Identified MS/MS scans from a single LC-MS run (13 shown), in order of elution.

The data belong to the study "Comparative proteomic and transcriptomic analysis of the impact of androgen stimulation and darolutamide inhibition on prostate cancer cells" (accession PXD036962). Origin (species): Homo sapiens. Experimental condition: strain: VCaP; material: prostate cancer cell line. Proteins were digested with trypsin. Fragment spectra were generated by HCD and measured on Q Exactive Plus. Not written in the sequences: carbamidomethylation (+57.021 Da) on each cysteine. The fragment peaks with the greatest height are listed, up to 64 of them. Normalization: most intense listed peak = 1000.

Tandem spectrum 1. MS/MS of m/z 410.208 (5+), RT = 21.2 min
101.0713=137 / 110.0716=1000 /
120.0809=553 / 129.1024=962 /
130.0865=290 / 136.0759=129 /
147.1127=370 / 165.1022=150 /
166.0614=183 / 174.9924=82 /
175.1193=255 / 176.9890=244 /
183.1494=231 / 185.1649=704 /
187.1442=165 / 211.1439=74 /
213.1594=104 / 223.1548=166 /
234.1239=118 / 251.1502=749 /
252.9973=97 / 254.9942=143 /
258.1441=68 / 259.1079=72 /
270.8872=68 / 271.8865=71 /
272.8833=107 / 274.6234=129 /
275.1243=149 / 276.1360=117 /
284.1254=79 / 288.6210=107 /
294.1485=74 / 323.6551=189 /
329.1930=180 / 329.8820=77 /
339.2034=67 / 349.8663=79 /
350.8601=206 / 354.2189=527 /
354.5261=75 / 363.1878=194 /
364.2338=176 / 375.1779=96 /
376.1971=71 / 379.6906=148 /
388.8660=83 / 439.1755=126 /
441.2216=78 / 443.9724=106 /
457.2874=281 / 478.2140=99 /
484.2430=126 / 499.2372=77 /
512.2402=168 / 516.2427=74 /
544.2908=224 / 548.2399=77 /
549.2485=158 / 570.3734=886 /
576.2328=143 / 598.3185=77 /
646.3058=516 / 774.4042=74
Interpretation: VLPGM[+15.9949]HHPIQM[+15.9949]KPADSEK
Estimated confidence: 90%
Mods: oxidation on M5 and oxidation on M11; Molecular formula: C88H143N25O27S2; Intensity explained: 42%; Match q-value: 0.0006; From protein: CUGBP Elav-like family member 1 (CELF1, Q92879); Protein positions: 84-101
Peak annotations: y1 (147.1127), y3 (363.1878), y4 (478.2140), y5 (549.2485), y5^2 (275.1243), y6 (646.3058), y6^2 (323.6551), y7 (774.4042), b2 (213.1594), b10^3 (376.1971), y1-18 (129.1024), y1-17 (130.0865), y2-18 (258.1441), y9-18^2 (516.2427), a2 (185.1649), int. PAD (284.1254), int. PIQ (339.2034), int. PGM[+15.9949]H (439.1755), int. PGM[+15.9949]HH (576.2328), imm Q (101.0713), imm H (110.0716)

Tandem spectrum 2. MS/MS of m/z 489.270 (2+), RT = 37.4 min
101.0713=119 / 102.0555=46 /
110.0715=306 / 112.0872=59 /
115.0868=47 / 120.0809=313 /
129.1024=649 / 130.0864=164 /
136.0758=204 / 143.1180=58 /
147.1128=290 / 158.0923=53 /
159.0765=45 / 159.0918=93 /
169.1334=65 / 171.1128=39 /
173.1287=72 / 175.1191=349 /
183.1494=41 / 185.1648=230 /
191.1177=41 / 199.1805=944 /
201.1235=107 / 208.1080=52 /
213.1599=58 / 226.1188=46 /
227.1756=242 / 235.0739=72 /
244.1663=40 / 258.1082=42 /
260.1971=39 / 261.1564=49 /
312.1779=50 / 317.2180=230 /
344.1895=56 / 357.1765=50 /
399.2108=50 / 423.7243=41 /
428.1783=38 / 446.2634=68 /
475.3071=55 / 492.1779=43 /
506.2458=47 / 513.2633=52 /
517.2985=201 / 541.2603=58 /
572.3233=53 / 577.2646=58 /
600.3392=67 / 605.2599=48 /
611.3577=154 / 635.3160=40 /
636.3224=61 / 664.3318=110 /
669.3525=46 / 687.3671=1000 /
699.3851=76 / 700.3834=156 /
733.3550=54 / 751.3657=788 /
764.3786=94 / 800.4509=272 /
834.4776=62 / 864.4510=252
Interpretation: ILSM[+15.9949]AEGIK
Estimated confidence: 99%
Mods: oxidation on M4; Molecular formula: C42H76N10O14S; Intensity explained: 58%; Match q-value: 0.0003; From protein: CDKN2A-interacting protein (CDKN2AIP, Q9NXV6); Protein positions: 100-108
Peak annotations: y1 (147.1128), y2 (260.1971), y3 (317.2180), y4 (446.2634), y5 (517.2985), y6 (664.3318), y7 (751.3657), y8 (864.4510), b2 (227.1756), y1-18 (129.1024), y1-17 (130.0864), y6-64 (600.3392), y7-64 (687.3671), y7-18 (733.3550), y8-64 (800.4509), y8-18^2 (423.7243), a2 (199.1805), int. AEG (258.1082), imm E (102.0555)

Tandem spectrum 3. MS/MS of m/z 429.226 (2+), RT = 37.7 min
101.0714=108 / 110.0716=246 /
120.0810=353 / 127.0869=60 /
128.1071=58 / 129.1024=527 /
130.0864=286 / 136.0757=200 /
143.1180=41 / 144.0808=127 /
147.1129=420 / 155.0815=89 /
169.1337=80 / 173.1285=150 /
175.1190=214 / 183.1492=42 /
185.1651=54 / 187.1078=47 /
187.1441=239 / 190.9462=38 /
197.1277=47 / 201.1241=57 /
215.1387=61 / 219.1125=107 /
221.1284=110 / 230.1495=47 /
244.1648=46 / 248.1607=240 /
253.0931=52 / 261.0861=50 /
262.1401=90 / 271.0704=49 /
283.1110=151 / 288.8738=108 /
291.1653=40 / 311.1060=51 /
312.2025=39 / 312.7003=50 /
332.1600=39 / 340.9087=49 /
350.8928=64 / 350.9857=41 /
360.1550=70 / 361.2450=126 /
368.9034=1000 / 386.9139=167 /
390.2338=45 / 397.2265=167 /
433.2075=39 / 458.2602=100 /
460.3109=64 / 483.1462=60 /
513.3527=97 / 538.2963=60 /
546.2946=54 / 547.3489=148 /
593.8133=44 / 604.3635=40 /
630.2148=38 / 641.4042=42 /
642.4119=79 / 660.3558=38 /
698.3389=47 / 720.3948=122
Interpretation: M[+15.9949]YSVLTK
Estimated confidence: 99%
Mods: oxidation on M1; Molecular formula: C38H64N8O12S; Intensity explained: 33%; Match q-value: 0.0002; From protein: Rab3 GTPase-activating protein catalytic subunit (RAB3GAP1, Q15042); Protein positions: 959-965
Peak annotations: y1 (147.1129), y2 (248.1607), y3 (361.2450), y4 (460.3109), y5 (547.3489), b2 (311.1060), y1-18 (129.1024), y1-17 (130.0864), y2-18 (230.1495), b4-64 (433.2075), b5-64 (546.2946), a2 (283.1110), prec-64^2 (397.2265), imm Y (136.0757)

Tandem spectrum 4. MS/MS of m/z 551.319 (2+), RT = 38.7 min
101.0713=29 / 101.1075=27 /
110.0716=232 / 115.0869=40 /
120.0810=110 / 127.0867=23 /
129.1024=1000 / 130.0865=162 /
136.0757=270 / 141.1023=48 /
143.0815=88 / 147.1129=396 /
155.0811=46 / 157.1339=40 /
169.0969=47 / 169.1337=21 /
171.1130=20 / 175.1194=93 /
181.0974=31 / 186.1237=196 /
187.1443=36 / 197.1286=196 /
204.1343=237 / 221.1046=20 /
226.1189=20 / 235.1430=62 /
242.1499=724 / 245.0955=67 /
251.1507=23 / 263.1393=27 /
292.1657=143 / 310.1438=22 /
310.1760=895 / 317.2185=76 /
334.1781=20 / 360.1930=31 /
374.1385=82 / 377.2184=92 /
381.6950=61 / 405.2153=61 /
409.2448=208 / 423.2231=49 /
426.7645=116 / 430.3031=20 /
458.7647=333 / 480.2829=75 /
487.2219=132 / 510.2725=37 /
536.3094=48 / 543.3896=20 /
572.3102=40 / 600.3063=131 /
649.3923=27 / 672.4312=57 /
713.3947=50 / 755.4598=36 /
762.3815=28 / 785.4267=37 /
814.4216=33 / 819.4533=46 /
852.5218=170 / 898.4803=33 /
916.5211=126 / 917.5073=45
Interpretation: GKPM[+15.9949]ELIIGK
Estimated confidence: 99%
Mods: oxidation on M4; Molecular formula: C49H88N12O14S; Intensity explained: 44%; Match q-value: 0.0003; From protein: AH receptor-interacting protein (AIP, O00170); Protein positions: 57-66
Peak annotations: y1 (147.1129), y2 (204.1343), y3 (317.2185), y4 (430.3031), y5 (543.3896), y6 (672.4312), y8 (916.5211), y8^2 (458.7647), b2 (186.1237), b7 (785.4267), y1-18 (129.1024), y1-17 (130.0865), y8-64 (852.5218), y8-64^2 (426.7645), b2-17 (169.0969), int. PM[+15.9949]E (374.1385), int. PM[+15.9949]EL (487.2219), int. PM[+15.9949]ELI (600.3063), int. PM[+15.9949]ELII (713.3947), imm K (101.1075)

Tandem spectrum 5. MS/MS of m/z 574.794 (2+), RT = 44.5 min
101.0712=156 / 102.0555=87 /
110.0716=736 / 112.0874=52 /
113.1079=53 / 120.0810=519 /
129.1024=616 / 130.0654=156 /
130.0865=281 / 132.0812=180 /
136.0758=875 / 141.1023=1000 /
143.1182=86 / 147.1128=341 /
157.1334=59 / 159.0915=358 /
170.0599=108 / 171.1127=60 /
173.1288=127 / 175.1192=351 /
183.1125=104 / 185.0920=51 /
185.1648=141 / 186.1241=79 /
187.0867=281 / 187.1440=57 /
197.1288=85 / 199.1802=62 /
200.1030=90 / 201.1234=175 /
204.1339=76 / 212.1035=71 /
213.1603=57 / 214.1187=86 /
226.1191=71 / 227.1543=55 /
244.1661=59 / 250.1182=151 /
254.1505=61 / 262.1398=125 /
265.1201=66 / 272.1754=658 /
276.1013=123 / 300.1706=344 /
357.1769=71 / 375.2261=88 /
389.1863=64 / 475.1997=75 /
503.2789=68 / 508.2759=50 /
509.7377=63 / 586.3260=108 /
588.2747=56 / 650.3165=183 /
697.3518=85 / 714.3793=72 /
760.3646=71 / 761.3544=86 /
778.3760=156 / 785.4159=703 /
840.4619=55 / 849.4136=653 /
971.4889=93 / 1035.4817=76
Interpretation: LWAQM[+15.9949]QIDK
Estimated confidence: 99%
Mods: oxidation on M5; Molecular formula: C51H81N13O15S; Intensity explained: 44%; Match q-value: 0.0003; From protein: Ran-binding protein 3 (RANBP3, Q9H6Z4); Protein positions: 459-467
Peak annotations: y1 (147.1128), y2 (262.1398), y3 (375.2261), y4 (503.2789), y5 (650.3165), y6 (778.3760), y7 (849.4136), b2 (300.1706), y1-18 (129.1024), y1-17 (130.0865), y6-64 (714.3793), y6-18 (760.3646), y6-17 (761.3544), y7-64 (785.4159), y8-64 (971.4889), y8-17^2 (509.7377), a2 (272.1754), int. QID (357.1769), int. M[+15.9949]QI (389.1863), int. AQM[+15.9949]Q (475.1997), imm Q (101.0712), imm W (159.0915)

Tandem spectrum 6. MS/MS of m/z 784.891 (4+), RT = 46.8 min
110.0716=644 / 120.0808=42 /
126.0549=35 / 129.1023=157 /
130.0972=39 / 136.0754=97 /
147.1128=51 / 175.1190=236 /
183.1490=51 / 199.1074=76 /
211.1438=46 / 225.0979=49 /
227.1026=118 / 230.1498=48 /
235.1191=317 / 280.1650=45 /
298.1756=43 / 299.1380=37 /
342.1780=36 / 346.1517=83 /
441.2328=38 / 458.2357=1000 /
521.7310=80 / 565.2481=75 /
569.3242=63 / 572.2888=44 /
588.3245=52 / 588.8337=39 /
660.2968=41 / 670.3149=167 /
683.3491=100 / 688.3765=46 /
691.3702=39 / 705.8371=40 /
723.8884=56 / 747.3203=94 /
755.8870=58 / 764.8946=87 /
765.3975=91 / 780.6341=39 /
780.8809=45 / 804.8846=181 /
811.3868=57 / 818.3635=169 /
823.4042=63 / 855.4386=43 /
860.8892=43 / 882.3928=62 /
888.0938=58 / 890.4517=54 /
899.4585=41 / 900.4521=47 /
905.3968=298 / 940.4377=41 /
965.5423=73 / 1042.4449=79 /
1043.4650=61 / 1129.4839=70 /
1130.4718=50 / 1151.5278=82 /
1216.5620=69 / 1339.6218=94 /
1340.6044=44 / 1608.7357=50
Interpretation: HPELTKPPPLM[+15.9949]AAEPTAPLSHSASSDPADR
Estimated confidence: 90%
Mods: oxidation on M11; Molecular formula: C135H214N38O46S; Intensity explained: 75%; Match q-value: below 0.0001; From protein: TBC1 domain family member 24 (TBC1D24, Q9ULP9); Protein positions: 449-478
Peak annotations: y1 (175.1190), y4 (458.2357), y6 (660.2968), y7 (747.3203), y8 (818.3635), y9 (905.3968), y10 (1042.4449), y10^2 (521.7310), y11 (1129.4839), y11^2 (565.2481), y13 (1339.6218), y13^2 (670.3149), y14^2 (705.8371), y16^2 (804.8846), y19^2 (940.4377), b2 (235.1191), b14^2 (764.8946), b17^2 (899.4585), b25^3 (855.4386), y17-17^2 (860.8892), b3-18 (346.1517), b6-18 (688.3765), b13-18^2 (691.3702), b14-18^2 (755.8870), b17-18^2 (890.4517), prec-17^4 (780.6341), int. PL-28 (183.1490), int. PT (199.1074), int. PL (211.1438), int. SH (225.0979), int. PE (227.1026), int. TK (230.1498), int. PLS-18 (280.1650), int. PLS (298.1756), int. PELT (441.2328), imm H (110.0716), b14^2 M+1 (765.3975), prec-17^4 M+1 (780.8809)

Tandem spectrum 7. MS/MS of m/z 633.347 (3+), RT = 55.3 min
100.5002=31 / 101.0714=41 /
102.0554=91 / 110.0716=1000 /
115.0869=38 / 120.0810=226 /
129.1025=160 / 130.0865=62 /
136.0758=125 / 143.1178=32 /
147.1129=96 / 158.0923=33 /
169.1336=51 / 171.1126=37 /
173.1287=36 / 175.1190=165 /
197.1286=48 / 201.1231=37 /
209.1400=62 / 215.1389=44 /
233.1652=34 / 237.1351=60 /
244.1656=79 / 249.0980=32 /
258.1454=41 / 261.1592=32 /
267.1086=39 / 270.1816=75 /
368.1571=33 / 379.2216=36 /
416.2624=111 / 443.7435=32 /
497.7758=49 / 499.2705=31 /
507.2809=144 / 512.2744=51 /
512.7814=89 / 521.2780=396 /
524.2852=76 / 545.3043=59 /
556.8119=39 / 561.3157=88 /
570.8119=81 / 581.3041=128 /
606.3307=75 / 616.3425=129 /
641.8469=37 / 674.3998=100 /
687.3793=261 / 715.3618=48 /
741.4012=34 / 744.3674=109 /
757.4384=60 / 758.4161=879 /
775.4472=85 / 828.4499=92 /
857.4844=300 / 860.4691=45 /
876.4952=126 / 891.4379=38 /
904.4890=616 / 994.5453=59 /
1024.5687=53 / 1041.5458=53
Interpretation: RFGTVLTEHVAAAELGAR
Estimated confidence: 99%
Mods: none; Molecular formula: C83H136N26O25; Intensity explained: 77%; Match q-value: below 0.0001; From protein: 5-hydroxymethyl-dUMP N-hydrolase (DNPH1, O43598); Protein positions: 48-65
Peak annotations: y1 (175.1190), y4 (416.2624), y5 (545.3043), y6 (616.3425), y7 (687.3793), y8 (758.4161), y9 (857.4844), y10 (994.5453), y10^2 (497.7758), b5 (561.3157), b6 (674.3998), b7 (775.4472), b8 (904.4890), b9 (1041.5458), b9^2 (521.2780), b10^2 (570.8119), b11^2 (606.3307), b12^2 (641.8469), y1-17 (158.0923), b7-18 (757.4384), b7-18^2 (379.2216), b8-18^2 (443.7435), b9-18^2 (512.2744), a8 (876.4952), int. VA-28 (143.1178), int. VA (171.1126), int. TV-28 (173.1287), int. LT-18 (197.1286), int. TV (201.1231), int. HV-28 (209.1400), int. LT (215.1389), int. HV (237.1351), int. EH-18 (249.0980), int. GTV (258.1454), int. EH (267.1086), int. TEH (368.1571), imm E (102.0554), imm H (110.0716), imm F (120.0810)

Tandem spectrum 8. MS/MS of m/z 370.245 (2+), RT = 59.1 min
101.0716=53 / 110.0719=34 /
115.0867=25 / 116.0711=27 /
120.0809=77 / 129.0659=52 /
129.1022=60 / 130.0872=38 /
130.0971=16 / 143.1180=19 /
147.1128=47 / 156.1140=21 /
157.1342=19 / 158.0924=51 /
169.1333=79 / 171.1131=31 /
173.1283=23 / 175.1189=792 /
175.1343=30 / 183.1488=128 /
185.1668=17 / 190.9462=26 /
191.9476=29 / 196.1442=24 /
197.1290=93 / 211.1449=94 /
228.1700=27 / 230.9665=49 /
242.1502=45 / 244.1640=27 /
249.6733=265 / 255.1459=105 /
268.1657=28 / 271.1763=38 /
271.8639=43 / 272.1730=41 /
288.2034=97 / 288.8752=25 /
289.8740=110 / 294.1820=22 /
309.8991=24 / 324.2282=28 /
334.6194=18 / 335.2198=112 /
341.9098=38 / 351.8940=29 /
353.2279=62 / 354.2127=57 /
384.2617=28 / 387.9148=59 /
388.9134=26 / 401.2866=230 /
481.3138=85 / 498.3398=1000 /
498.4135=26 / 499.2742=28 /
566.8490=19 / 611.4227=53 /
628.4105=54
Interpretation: GALPLLR
Estimated confidence: 99%
Mods: none; Molecular formula: C34H62N10O8; Intensity explained: 63%; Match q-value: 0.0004
Peak annotations: y1 (175.1189), y2 (288.2034), y3 (401.2866), y4 (498.3398), y4^2 (249.6733), y5 (611.4227), b2 (129.0659), b3 (242.1502), y1-17 (158.0924), y2-17 (271.1763), y3-17 (384.2617), y4-17 (481.3138), a2 (101.0716), int. LP-28 (183.1488), int. LP (211.1449), int. LPL (324.2282)

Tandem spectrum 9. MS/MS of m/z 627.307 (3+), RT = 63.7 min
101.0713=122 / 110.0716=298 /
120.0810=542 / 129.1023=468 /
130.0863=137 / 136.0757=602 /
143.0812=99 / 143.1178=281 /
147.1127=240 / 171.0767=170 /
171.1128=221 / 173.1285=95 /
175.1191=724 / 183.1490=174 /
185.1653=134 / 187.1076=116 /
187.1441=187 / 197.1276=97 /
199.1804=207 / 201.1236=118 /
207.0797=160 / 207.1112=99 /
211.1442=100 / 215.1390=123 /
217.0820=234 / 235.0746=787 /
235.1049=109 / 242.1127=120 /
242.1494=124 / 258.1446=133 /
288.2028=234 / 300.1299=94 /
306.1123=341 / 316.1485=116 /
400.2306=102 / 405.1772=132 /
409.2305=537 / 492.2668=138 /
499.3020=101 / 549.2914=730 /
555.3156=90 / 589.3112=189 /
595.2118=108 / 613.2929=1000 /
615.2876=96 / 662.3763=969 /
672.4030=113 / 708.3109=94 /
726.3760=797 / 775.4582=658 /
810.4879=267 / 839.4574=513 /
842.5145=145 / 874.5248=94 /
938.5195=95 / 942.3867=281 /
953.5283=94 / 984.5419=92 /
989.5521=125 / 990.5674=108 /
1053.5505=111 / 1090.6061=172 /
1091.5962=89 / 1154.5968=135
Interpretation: M[+15.9949]SAYSGITDVIIGM[+15.9949]PHR
Estimated confidence: 99%
Mods: oxidation on M1 and oxidation on M14; Molecular formula: C80H130N22O26S2; Intensity explained: 70%; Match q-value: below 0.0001; From protein: 2-oxoadipate dehydrogenase complex component E1 (DHTKD1, Q96HY7); Protein positions: 208-224
Peak annotations: y1 (175.1191), y3 (409.2305), y5 (613.2929), y6 (726.3760), y7 (839.4574), y8 (938.5195), y9 (1053.5505), y10 (1154.5968), b2 (235.0746), b3 (306.1123), b9 (942.3867), y4-64 (492.2668), y5-64 (549.2914), y6-64 (662.3763), y7-64 (775.4582), y8-64 (874.5248), y9-64 (989.5521), y10-64 (1090.6061), b2-64 (171.0767), b3-64 (242.1127), b4-64 (405.1772), b6-18 (595.2118), a2 (207.0797), int. GI-28 (143.1178), int. GI (171.1128), int. IT-28 (187.1441), int. IT-18 (197.1276), int. IT (215.1390), int. TD (217.0820), int. SGI (258.1446), int. TDV (316.1485), imm H (110.0716), imm Y (136.0757)

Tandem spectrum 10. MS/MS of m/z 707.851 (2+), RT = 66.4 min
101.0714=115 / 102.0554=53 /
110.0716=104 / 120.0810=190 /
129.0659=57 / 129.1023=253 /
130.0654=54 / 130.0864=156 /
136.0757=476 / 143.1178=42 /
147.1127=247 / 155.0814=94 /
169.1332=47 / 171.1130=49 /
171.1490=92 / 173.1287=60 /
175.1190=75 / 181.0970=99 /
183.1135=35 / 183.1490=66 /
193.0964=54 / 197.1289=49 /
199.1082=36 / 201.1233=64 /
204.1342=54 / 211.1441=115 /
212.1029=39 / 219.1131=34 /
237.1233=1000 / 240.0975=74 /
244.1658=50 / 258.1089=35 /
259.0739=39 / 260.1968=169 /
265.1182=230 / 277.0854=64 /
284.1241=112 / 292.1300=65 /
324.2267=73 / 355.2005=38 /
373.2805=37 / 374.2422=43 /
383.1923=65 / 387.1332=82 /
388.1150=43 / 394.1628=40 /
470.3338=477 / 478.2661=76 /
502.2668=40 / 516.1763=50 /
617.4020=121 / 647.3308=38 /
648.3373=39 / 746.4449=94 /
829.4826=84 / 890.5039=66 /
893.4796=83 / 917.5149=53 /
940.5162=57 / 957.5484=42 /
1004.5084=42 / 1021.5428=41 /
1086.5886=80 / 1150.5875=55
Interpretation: TYEQM[+15.9949]EFPLLK
Estimated confidence: 99%
Mods: oxidation on M5; Molecular formula: C65H99N13O20S; Intensity explained: 69%; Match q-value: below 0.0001; From protein: Activity-dependent neuroprotector homeobox protein (ADNP, Q9H2P0); Protein positions: 718-728
Peak annotations: y1 (147.1127), y2 (260.1968), y3 (373.2805), y4 (470.3338), y5 (617.4020), y6 (746.4449), y7 (893.4796), y8 (1021.5428), y9 (1150.5875), b2 (265.1182), b3 (394.1628), y1-18 (129.1023), y1-17 (130.0864), y7-64 (829.4826), y8-17 (1004.5084), y8-18^2 (502.2668), y9-64 (1086.5886), a2 (237.1233), int. PL-28 (183.1490), int. PL (211.1441), int. EQ-18 (240.0975), int. EQ (258.1089), int. M[+15.9949]E-18 (259.0739), int. M[+15.9949]E (277.0854), int. PLL (324.2267), imm Q (101.0714), imm E (102.0554), imm F (120.0810), imm Y (136.0757)

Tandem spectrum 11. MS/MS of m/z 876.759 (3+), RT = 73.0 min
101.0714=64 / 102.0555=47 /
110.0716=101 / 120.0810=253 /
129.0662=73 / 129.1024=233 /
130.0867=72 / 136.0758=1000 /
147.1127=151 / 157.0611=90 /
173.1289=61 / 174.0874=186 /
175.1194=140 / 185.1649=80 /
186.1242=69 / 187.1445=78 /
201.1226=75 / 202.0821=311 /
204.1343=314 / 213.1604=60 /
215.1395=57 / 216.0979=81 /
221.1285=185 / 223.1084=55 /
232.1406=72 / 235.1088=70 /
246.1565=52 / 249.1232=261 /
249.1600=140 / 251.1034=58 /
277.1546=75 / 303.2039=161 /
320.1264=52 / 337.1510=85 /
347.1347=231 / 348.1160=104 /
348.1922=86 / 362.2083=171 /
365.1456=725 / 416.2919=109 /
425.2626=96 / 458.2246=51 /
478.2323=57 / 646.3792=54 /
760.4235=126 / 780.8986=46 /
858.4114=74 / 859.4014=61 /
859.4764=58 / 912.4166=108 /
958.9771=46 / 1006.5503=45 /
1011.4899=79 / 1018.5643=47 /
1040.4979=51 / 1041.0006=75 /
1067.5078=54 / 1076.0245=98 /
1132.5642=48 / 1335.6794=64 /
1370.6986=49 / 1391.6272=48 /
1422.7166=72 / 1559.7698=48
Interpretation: NSYIAYIEDHSGNGTFVNTELVGK
Estimated confidence: 99%
Mods: none; Molecular formula: C116H174N30O40; Intensity explained: 80%; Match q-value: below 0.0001; From protein: Serine/threonine-protein kinase Chk2 (CHEK2, O96017); Protein positions: 154-177
Peak annotations: y1 (147.1127), y2 (204.1343), y3 (303.2039), y4 (416.2919), y6 (646.3792), y7 (760.4235), y8 (859.4764), y9 (1006.5503), y13 (1335.6794), y14 (1422.7166), y15 (1559.7698), y18^2 (958.9771), y19^2 (1040.4979), y20^2 (1076.0245), y21^2 (1132.5642), b2 (202.0821), b3 (365.1456), b4 (478.2323), y1-18 (129.1024), y1-17 (130.0867), y2-18 (186.1242), y20-17^2 (1067.5078), b3-18 (347.1347), b3-17 (348.1160), a2 (174.0874), a3 (337.1510), int. LV-28 (185.1649), int. LV (213.1604), int. NT (216.0979), int. TF-28 (221.1285), int. SY-28 (223.1084), int. AY (235.1088), int. TF (249.1232), int. YI-28 (249.1600), int. SY (251.1034), int. YI (277.1546), int. YIA (348.1922), int. NTEL (458.2246), imm E (102.0555), imm H (110.0716), imm F (120.0810), imm Y (136.0758), y19^2 M+1 (1041.0006)

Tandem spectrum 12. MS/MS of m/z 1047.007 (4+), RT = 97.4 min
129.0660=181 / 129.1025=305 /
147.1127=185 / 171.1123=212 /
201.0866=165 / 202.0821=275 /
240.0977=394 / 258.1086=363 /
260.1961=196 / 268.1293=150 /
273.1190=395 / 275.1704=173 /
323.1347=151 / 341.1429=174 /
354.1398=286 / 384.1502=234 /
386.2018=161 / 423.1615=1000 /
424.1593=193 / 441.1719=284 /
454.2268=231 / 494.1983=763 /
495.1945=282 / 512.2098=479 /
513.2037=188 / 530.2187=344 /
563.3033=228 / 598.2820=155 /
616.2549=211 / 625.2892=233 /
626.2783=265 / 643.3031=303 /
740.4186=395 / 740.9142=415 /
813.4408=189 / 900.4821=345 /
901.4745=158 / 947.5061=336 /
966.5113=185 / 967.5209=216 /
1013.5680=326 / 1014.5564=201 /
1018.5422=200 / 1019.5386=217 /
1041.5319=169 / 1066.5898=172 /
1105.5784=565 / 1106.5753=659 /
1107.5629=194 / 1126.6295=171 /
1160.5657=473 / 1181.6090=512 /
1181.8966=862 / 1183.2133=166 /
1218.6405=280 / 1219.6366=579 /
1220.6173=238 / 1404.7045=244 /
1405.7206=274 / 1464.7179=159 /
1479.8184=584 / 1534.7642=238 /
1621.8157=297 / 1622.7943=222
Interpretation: EQNSALPTSSQDEELM[+15.9949]EVVEKSEEPAGQILSHLSSELK
Estimated confidence: 90%
Mods: oxidation on M16; Molecular formula: C175H286N46O70S; Intensity explained: 38%; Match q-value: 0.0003; From protein: Serine/arginine repetitive matrix protein 2 (SRRM2, Q9UQ35); Protein positions: 1224-1261
Peak annotations: y1 (147.1127), y2 (260.1961), y5 (563.3033), y7 (813.4408), y8 (900.4821), y9 (1013.5680), y10 (1126.6295), y14 (1479.8184), y14^2 (740.4186), y19^2 (1041.5319), b2 (258.1086), b5 (530.2187), b6 (643.3031), y1-18 (129.1025), b2-18 (240.0977), b3-18 (354.1398), b4-18 (441.1719), b5-18 (512.2098), b5-17 (513.2037), b6-18 (625.2892), b6-17 (626.2783), int. NSA (273.1190), int. NSAL (386.2018), int. PTSSQD (616.2549), y14^2 M+1 (740.9142)

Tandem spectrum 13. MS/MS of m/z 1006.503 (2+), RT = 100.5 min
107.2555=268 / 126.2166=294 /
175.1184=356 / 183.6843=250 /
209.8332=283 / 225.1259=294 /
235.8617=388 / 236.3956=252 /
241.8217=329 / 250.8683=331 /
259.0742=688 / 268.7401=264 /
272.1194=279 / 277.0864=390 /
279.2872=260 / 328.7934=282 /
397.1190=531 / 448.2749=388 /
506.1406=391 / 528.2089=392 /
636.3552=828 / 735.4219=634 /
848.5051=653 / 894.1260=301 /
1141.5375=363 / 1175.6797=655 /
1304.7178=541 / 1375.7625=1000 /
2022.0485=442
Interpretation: EM[+15.9949]SCIAEDVIIVTSSLTK
Estimated confidence: 90%
Mods: oxidation on M2; Molecular formula: C84H146N20O32S2; Intensity explained: 50%; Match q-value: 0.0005; From protein: Coatomer subunit gamma-1 (COPG1, Q9Y678); Protein positions: 94-111
Peak annotations: y4 (448.2749), y6 (636.3552), y7 (735.4219), y8 (848.5051), y11 (1175.6797), y12 (1304.7178), y13 (1375.7625), b2 (277.0864), b2-18 (259.0742), b4-18 (506.1406)